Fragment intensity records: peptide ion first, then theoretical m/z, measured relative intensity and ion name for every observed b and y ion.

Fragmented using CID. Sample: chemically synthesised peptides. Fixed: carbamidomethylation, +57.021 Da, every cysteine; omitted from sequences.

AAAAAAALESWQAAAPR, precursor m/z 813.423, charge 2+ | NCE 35
272.172 30 y2
343.209 65 y3
414.246 12 y4
427.230 3 b6
485.283 18 y5
498.267 4 b7
611.351 7 b8
613.342 13 y6
740.394 10 b9
799.421 11 y7
827.426 3 b10
886.453 14 y8
1013.505 6 b11
1015.496 14 y9
1128.580 6 y10
1141.564 15 b12
1199.617 3 y11
1212.601 15 b13
1270.654 1 y12
1283.638 100 b14
1354.675 67 b15

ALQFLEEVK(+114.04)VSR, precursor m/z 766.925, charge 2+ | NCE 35
262.151 18 y2
313.187 13 b3
361.219 30 y3
460.255 17 b4
480.759 1 y7^2
537.301 2 y8^2
573.340 20 b5
603.357 76 y4
610.835 4 y9^2
636.353 2 b10^2
674.865 17 y10^2
702.426 55 y5
731.407 5 y11^2
831.468 69 y6
930.493 38 b8
960.511 100 y7
1073.595 46 y8
1172.631 14 b9
1220.663 41 y9
1271.699 15 b10
1348.722 4 y10
1358.731 11 b11

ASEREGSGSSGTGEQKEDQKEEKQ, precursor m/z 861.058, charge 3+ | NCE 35
275.171 2 y2
404.214 5 y3
444.220 5 b4
533.257 5 y4
573.263 7 b5
581.291 2 y9^2
630.284 5 b6
645.320 7 y10^2
661.352 7 y5
717.316 5 b7
738.352 5 y12^2
774.338 7 b8
789.410 23 y6
817.387 7 y14^2
839.369 18 b17^2
896.883 100 b18^2
904.437 11 y7
948.402 9 b10
960.912 14 b19^2
1005.423 16 b11
1024.959 34 b20^2
1033.480 14 y8
1089.481 34 b21^2
1106.471 9 b12
1154.002 66 b22^2
1161.575 7 y9
1163.492 7 b13
1218.049 25 b23^2
1292.535 27 b14
1420.594 11 b15
1792.758 2 b18